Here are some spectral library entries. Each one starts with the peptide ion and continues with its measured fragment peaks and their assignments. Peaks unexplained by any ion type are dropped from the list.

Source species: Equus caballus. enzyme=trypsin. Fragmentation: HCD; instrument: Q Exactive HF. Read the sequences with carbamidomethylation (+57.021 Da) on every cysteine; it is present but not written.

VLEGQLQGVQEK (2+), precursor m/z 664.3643
147.113 15 y1
185.165 100 a2
213.160 58 b2
276.156 7 y2
386.206 13 y3-H2O
404.213 10 y3
503.287 7 y4
560.303 25 y5
671.346 8 y6-NH3
688.359 10 y6
Chance of being right: 0.99